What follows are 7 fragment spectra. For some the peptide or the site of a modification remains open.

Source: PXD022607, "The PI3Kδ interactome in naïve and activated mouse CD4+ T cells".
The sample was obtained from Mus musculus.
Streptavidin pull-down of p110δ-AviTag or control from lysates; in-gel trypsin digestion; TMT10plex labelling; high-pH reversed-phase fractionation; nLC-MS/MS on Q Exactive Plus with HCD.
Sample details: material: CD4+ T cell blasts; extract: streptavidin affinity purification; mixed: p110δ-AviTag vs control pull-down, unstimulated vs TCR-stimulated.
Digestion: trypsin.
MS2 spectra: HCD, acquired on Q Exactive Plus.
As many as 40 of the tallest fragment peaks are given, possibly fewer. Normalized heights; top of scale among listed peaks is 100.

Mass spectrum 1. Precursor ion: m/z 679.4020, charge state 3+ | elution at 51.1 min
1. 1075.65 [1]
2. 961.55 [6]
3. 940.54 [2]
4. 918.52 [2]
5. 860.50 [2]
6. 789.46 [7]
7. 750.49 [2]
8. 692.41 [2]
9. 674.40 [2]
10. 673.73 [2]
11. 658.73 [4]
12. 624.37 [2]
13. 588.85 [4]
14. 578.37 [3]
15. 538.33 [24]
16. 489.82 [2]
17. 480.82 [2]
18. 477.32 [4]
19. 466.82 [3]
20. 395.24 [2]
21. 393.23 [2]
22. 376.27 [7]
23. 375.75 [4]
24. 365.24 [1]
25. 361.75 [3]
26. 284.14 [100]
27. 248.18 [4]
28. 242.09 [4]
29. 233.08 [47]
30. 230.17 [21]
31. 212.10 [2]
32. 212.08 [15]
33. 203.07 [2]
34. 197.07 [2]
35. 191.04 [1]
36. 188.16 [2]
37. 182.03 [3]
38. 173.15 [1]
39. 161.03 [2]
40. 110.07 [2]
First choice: (+229.16)-YK(+229.16)PLN(+0.98)TAPNTTK(+229.16) (near certain)
Chemical formula: C84[13C]12H157N18[15N]3O26
Monoisotopic mass: 2035.1922 Da
Precursor mass error: -4.0 ppm
Stretches of unproven order: P3-L4
Labelled peaks:
1. 1075.65 [1] [b5+]
2. 961.55 [6] [y7+]
3. 940.54 [2] [n/a]
4. 918.52 [2] [n/a]
5. 860.50 [2] [y6+]
6. 789.46 [7] [y5+]
7. 750.49 [2] [b2+]
8. 692.41 [2] [y4+]
9. 674.40 [2] [y4-H2O+]
10. 673.73 [2] [p-NH3+++]
11. 658.73 [4] [n/a]
12. 624.37 [2] [b7++]
13. 588.85 [4] [b6++]
14. 578.37 [3] [y3+]
15. 538.33 [24] [b5++]
16. 489.82 [2] [n/a]
17. 480.82 [2] [b4++]
18. 477.32 [4] [y2+]
19. 466.82 [3] [n/a]
20. 395.24 [2] [y5++]
21. 393.23 [2] [b1+]
22. 376.27 [7] [y1+]
23. 375.75 [4] [b2++]
24. 365.24 [1] [a1+]
25. 361.75 [3] [n/a]
26. 284.14 [100] [n/a]
27. 248.18 [4] [n/a]
28. 242.09 [4] [n/a]
29. 233.08 [47] [n/a]
30. 230.17 [21] [cleaved tag]
31. 212.10 [2] [n/a]
32. 212.08 [15] [n/a]
33. 203.07 [2] [n/a]
34. 197.07 [2] [n/a]
35. 191.04 [1] [n/a]
36. 188.16 [2] [n/a]
37. 182.03 [3] [n/a]
38. 173.15 [1] [n/a]
39. 161.03 [2] [n/a]
40. 110.07 [2] [n/a]

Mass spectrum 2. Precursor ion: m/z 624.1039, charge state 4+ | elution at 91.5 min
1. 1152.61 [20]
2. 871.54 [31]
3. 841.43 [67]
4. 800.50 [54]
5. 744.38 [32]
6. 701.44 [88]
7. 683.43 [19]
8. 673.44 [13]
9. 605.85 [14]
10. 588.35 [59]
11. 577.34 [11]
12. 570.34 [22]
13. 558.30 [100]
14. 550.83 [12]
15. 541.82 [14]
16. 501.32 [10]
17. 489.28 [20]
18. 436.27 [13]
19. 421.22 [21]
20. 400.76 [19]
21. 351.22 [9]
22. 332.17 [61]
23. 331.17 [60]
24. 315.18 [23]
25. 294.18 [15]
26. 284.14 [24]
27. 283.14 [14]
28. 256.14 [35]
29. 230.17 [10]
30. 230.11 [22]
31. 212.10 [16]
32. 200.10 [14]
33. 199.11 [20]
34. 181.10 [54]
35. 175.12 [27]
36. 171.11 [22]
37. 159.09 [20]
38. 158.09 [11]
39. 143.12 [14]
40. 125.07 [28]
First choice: (+229.16)-IASSIVAQTAGIPTLPWS(-18.01)GSGLR (very likely)
Chemical formula: C110[13C]4H186N29[15N]O32
Monoisotopic mass: 2492.3954 Da
Precursor mass error: -3.6 ppm
Stretches of unproven order: I1-S3, Q8-I12, P13-L15, G19-L22
Labelled peaks:
1. 1152.61 [20] [y11+]
2. 871.54 [31] [b7+]
3. 841.43 [67] [y8+]
4. 800.50 [54] [b6+]
5. 744.38 [32] [y7+]
6. 701.44 [88] [b5+]
7. 683.43 [19] [b5-H2O+]
8. 673.44 [13] [a5+]
9. 605.85 [14] [n/a]
10. 588.35 [59] [b4+]
11. 577.34 [11] [n/a]
12. 570.34 [22] [b4-H2O+]
13. 558.30 [100] [y6+]
14. 550.83 [12] [n/a]
15. 541.82 [14] [n/a]
16. 501.32 [10] [b3+]
17. 489.28 [20] [y5+]
18. 436.27 [13] [n/a]
19. 421.22 [21] [y8++]
20. 400.76 [19] [n/a]
21. 351.22 [9] [n/a]
22. 332.17 [61] [n/a]
23. 331.17 [60] [n/a]
24. 315.18 [23] [n/a]
25. 294.18 [15] [n/a]
26. 284.14 [24] [int PW]
27. 283.14 [14] [n/a]
28. 256.14 [35] [int PW-CO]
29. 230.17 [10] [cleaved tag]
30. 230.11 [22] [int QT]
31. 212.10 [16] [int QT-H2O]
32. 200.10 [14] [int AQ]
33. 199.11 [20] [int PT]
34. 181.10 [54] [int PT-H2O]
35. 175.12 [27] [y1+]
36. 171.11 [22] [int VA]
37. 159.09 [20] [imm. W]
38. 158.09 [11] [y1-NH3+]
39. 143.12 [14] [int VA-CO]
40. 125.07 [28] [n/a]

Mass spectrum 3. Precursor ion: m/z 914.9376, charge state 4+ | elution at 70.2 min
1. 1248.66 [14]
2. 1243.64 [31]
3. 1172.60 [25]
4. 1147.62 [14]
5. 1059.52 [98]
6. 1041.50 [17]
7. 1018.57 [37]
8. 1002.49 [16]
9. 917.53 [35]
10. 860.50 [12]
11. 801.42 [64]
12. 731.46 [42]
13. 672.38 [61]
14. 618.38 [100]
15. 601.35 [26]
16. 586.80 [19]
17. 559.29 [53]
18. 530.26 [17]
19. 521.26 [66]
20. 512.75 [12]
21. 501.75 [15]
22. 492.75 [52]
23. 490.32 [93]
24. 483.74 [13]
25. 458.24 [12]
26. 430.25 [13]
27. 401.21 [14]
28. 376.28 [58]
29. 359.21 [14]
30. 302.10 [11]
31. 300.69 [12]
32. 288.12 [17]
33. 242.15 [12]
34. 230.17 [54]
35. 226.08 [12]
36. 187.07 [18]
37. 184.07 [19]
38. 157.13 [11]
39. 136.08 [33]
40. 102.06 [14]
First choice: (+229.16)-EAELENSGLALYDGNDDADGETETGEIQNK(+229.16) via the M+1 peak (very likely); alternatively (+229.16)-EAELENSGLALYDGN(+0.98)DDADGETETGEIQNK(+229.16) (long shot)
The 1 Da shift has two readings: isotope or deamidation.
Chemical formula: C146[13C]8H241N37[15N]2O63
Monoisotopic mass: 3654.7062 Da
Stretches of unproven order: N6-S7, L11-E21
Labelled peaks (first sequence):
1. 1248.66 [14] [y9+]
2. 1243.64 [31] [b10+]
3. 1172.60 [25] [b9+]
4. 1147.62 [14] [y8+]
5. 1059.52 [98] [b8+]
6. 1041.50 [17] [b8-H2O+]
7. 1018.57 [37] [y7+]
8. 1002.49 [16] [b7+]
9. 917.53 [35] [y6+]
10. 860.50 [12] [y5+]
11. 801.42 [64] [b5+]
12. 731.46 [42] [y4+]
13. 672.38 [61] [b4+]
14. 618.38 [100] [y3+]
15. 601.35 [26] [y3-NH3+]
16. 586.80 [19] [n/a]
17. 559.29 [53] [b3+]
18. 530.26 [17] [n/a]
19. 521.26 [66] [n/a]
20. 512.75 [12] [n/a]
21. 501.75 [15] [n/a]
22. 492.75 [52] [n/a]
23. 490.32 [93] [y2+]
24. 483.74 [13] [n/a]
25. 458.24 [12] [n/a]
26. 430.25 [13] [b2+]
27. 401.21 [14] [n/a]
28. 376.28 [58] [y1+]
29. 359.21 [14] [b1+]
30. 302.10 [11] [int DDA]
31. 300.69 [12] [n/a]
32. 288.12 [17] [int GET]
33. 242.15 [12] [int IQ]
34. 230.17 [54] [cleaved tag]
35. 226.08 [12] [n/a]
36. 187.07 [18] [int DA]
37. 184.07 [19] [n/a]
38. 157.13 [11] [n/a]
39. 136.08 [33] [imm. Y]
40. 102.06 [14] [imm. E]

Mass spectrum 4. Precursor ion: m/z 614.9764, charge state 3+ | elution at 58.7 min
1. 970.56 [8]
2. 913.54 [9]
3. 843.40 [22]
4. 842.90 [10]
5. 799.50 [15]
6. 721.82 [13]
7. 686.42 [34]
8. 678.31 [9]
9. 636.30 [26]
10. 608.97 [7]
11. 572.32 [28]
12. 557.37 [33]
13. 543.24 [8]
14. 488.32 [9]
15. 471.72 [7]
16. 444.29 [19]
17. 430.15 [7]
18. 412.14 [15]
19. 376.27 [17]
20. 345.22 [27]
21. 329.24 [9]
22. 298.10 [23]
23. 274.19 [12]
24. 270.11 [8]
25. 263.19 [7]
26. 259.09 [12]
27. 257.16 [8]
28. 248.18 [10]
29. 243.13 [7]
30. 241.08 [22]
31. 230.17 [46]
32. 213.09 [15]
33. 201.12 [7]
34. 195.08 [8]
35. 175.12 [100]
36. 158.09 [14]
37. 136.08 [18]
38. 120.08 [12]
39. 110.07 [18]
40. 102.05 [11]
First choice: (+229.16)-VQDTVEESSESILR plus a sodium ion in place of a proton (+21.982 Da), site not determined (toss-up)
Labelled peaks:
1. 970.56 [8] [n/a]
2. 913.54 [9] [n/a]
3. 843.40 [22] [n/a]
4. 842.90 [10] [n/a]
5. 799.50 [15] [n/a]
6. 721.82 [13] [n/a]
7. 686.42 [34] [n/a]
8. 678.31 [9] [n/a]
9. 636.30 [26] [y11++]
10. 608.97 [7] [p-H2O+++]
11. 572.32 [28] [b3+]
12. 557.37 [33] [n/a]
13. 543.24 [8] [n/a]
14. 488.32 [9] [y4+]
15. 471.72 [7] [y8++]
16. 444.29 [19] [n/a]
17. 430.15 [7] [n/a]
18. 412.14 [15] [n/a]
19. 376.27 [17] [n/a]
20. 345.22 [27] [n/a]
21. 329.24 [9] [b1+]
22. 298.10 [23] [n/a]
23. 274.19 [12] [n/a]
24. 270.11 [8] [n/a]
25. 263.19 [7] [n/a]
26. 259.09 [12] [n/a]
27. 257.16 [8] [n/a]
28. 248.18 [10] [n/a]
29. 243.13 [7] [n/a]
30. 241.08 [22] [n/a]
31. 230.17 [46] [cleaved tag]
32. 213.09 [15] [n/a]
33. 201.12 [7] [n/a]
34. 195.08 [8] [n/a]
35. 175.12 [100] [y1+]
36. 158.09 [14] [y1-NH3+]
37. 136.08 [18] [n/a]
38. 120.08 [12] [n/a]
39. 110.07 [18] [n/a]
40. 102.05 [11] [imm. E]

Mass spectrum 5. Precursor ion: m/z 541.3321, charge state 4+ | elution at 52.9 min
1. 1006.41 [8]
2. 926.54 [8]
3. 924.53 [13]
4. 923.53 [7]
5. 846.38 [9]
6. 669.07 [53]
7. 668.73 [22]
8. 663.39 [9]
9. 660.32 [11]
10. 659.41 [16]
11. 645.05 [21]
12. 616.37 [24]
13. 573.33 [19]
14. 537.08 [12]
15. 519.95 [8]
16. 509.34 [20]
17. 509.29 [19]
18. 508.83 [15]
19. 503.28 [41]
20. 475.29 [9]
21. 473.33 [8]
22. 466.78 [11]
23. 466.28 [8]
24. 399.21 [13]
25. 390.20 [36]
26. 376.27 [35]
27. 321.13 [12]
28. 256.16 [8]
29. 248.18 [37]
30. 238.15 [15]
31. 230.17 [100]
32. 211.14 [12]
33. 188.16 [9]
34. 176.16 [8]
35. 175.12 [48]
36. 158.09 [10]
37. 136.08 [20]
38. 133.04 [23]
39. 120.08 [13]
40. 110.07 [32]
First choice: (+229.16)-TK(+229.16)NEVDK(+229.16)PWK(+229.16) via the M+1 peak (likely)
Labelled peaks:
1. 1006.41 [8] [n/a]
2. 926.54 [8] [n/a]
3. 924.53 [13] [n/a]
4. 923.53 [7] [n/a]
5. 846.38 [9] [n/a]
6. 669.07 [53] [n/a]
7. 668.73 [22] [n/a]
8. 663.39 [9] [n/a]
9. 660.32 [11] [n/a]
10. 659.41 [16] [y3+]
11. 645.05 [21] [n/a]
12. 616.37 [24] [n/a]
13. 573.33 [19] [b6++]
14. 537.08 [12] [n/a]
15. 519.95 [8] [n/a]
16. 509.34 [20] [y4++ isotope]
17. 509.29 [19] [n/a]
18. 508.83 [15] [y4++]
19. 503.28 [41] [n/a]
20. 475.29 [9] [n/a]
21. 473.33 [8] [n/a]
22. 466.78 [11] [b4++ isotope]
23. 466.28 [8] [b4++]
24. 399.21 [13] [n/a]
25. 390.20 [36] [n/a]
26. 376.27 [35] [y1+]
27. 321.13 [12] [n/a]
28. 256.16 [8] [n/a]
29. 248.18 [37] [n/a]
30. 238.15 [15] [n/a]
31. 230.17 [100] [cleaved tag]
32. 211.14 [12] [n/a]
33. 188.16 [9] [n/a]
34. 176.16 [8] [n/a]
35. 175.12 [48] [n/a]
36. 158.09 [10] [n/a]
37. 136.08 [20] [n/a]
38. 133.04 [23] [n/a]
39. 120.08 [13] [n/a]
40. 110.07 [32] [n/a]

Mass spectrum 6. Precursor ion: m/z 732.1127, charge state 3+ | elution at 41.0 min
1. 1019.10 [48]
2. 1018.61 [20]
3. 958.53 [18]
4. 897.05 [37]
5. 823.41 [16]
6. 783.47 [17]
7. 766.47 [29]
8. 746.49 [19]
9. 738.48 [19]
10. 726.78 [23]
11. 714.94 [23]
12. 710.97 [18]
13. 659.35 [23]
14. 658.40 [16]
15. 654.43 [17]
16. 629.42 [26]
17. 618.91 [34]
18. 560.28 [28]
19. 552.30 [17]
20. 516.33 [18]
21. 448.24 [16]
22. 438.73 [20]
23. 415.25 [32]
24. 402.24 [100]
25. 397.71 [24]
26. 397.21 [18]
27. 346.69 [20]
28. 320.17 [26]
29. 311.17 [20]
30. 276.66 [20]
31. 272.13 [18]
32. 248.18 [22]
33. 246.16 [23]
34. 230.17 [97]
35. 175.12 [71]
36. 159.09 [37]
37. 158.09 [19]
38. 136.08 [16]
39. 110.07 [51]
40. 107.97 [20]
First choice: GK(+229.16)TLHIK(+229.16)ALAVSDLNR (near certain)
Chemical formula: C92[13C]8H174N26[15N]2O26
Monoisotopic mass: 2193.3363 Da
Precursor mass error: -9.1 ppm
Stretches of unproven order: G1-T3, V11-D13, L14-N15
Labelled peaks:
1. 1019.10 [48] [n/a]
2. 1018.61 [20] [n/a]
3. 958.53 [18] [y9+]
4. 897.05 [37] [b13++]
5. 823.41 [16] [n/a]
6. 783.47 [17] [y12++]
7. 766.47 [29] [b5+]
8. 746.49 [19] [b10++]
9. 738.48 [19] [a5+]
10. 726.78 [23] [n/a]
11. 714.94 [23] [y11++]
12. 710.97 [18] [b9++]
13. 659.35 [23] [n/a]
14. 658.40 [16] [y10++]
15. 654.43 [17] [b8++]
16. 629.42 [26] [b4+]
17. 618.91 [34] [b7++]
18. 560.28 [28] [n/a]
19. 552.30 [17] [n/a]
20. 516.33 [18] [b3+]
21. 448.24 [16] [n/a]
22. 438.73 [20] [n/a]
23. 415.25 [32] [n/a]
24. 402.24 [100] [y3+]
25. 397.71 [24] [n/a]
26. 397.21 [18] [n/a]
27. 346.69 [20] [n/a]
28. 320.17 [26] [n/a]
29. 311.17 [20] [n/a]
30. 276.66 [20] [n/a]
31. 272.13 [18] [y2-NH3+]
32. 248.18 [22] [n/a]
33. 246.16 [23] [n/a]
34. 230.17 [97] [cleaved tag]
35. 175.12 [71] [y1+]
36. 159.09 [37] [n/a]
37. 158.09 [19] [y1-NH3+]
38. 136.08 [16] [n/a]
39. 110.07 [51] [imm. H]
40. 107.97 [20] [n/a]

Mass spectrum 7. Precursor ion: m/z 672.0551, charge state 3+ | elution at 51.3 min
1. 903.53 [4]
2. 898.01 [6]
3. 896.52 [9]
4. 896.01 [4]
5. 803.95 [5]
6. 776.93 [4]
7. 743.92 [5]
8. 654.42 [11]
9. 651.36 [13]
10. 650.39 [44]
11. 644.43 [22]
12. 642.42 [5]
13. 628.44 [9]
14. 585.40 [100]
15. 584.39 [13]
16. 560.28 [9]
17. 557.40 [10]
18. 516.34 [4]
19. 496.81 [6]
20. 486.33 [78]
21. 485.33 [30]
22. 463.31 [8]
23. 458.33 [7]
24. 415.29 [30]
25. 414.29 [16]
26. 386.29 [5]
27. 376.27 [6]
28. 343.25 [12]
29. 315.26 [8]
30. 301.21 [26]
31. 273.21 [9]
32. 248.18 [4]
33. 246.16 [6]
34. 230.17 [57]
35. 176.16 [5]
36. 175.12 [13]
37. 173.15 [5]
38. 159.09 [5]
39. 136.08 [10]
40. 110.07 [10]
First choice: (+229.16)-ISSVSEVM(+15.99)K(+229.16)DSK(+229.16) via the M+1 peak (long shot)
Labelled peaks:
1. 903.53 [4] [n/a]
2. 898.01 [6] [n/a]
3. 896.52 [9] [n/a]
4. 896.01 [4] [n/a]
5. 803.95 [5] [n/a]
6. 776.93 [4] [n/a]
7. 743.92 [5] [n/a]
8. 654.42 [11] [n/a]
9. 651.36 [13] [n/a]
10. 650.39 [44] [p-CH4SO+++]
11. 644.43 [22] [n/a]
12. 642.42 [5] [n/a]
13. 628.44 [9] [n/a]
14. 585.40 [100] [n/a]
15. 584.39 [13] [n/a]
16. 560.28 [9] [n/a]
17. 557.40 [10] [n/a]
18. 516.34 [4] [n/a]
19. 496.81 [6] [n/a]
20. 486.33 [78] [n/a]
21. 485.33 [30] [n/a]
22. 463.31 [8] [y2+]
23. 458.33 [7] [n/a]
24. 415.29 [30] [n/a]
25. 414.29 [16] [n/a]
26. 386.29 [5] [n/a]
27. 376.27 [6] [y1+]
28. 343.25 [12] [b1+]
29. 315.26 [8] [a1+]
30. 301.21 [26] [n/a]
31. 273.21 [9] [n/a]
32. 248.18 [4] [n/a]
33. 246.16 [6] [n/a]
34. 230.17 [57] [cleaved tag]
35. 176.16 [5] [n/a]
36. 175.12 [13] [n/a]
37. 173.15 [5] [n/a]
38. 159.09 [5] [n/a]
39. 136.08 [10] [n/a]
40. 110.07 [10] [n/a]